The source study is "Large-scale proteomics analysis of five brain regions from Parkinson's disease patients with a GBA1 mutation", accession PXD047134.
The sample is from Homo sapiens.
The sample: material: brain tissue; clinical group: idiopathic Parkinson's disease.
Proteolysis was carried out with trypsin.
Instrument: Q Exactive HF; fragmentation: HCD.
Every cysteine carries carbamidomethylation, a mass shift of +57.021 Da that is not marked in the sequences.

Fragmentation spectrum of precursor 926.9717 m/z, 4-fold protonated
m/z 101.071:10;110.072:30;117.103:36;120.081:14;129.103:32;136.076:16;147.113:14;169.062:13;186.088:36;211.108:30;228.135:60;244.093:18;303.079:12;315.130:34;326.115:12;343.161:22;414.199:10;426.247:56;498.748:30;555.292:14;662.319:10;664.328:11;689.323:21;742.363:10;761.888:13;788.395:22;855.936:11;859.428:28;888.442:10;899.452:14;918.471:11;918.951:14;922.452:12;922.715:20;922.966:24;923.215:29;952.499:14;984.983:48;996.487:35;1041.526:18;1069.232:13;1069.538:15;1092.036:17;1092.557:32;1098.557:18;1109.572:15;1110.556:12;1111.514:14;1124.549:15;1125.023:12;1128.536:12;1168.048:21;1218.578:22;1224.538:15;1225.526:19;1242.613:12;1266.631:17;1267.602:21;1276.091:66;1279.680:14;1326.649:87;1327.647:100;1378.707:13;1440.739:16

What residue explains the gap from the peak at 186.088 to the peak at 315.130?
Taking the difference yields 129.042, in agreement with glutamate (E), residue mass 129.043.

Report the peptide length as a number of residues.
The peptide is 34 residues long.

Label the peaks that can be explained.
y1 (147.113); y6 (689.323); y7 (788.395); y8 (859.428); y9 (996.487); y9²⁺ (498.748); y10 (1109.572); y10²⁺ (555.292); y12 (1279.680); y16²⁺ (855.936); y17²⁺ (899.452); y19²⁺ (984.983); y20²⁺ (1041.526); b2 (186.088); b3 (315.130); b4 (414.199); b11 (1266.631); b13²⁺ (761.888); y1-H2O (129.103); b2-NH3 (169.062); prec-NH3⁴⁺ (922.715); immonium Q (101.071); immonium H (110.072); immonium F (120.081); immonium Y (136.076); prec-NH3⁴⁺+i (922.966); prec-NH3⁴⁺+2i (923.215)

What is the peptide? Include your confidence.
GQEVSPKVYFMKQTIGNSCGTIGLIHAVANNQDK
Confidence: near certain

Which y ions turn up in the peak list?
y1, y6, y7, y8, y9, y10, y12, y16, y17, y19 and y20.

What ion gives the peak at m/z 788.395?
The signal at m/z 788.395 corresponds to y7, namely the last 7 residues (VANNQDK), charge 1+.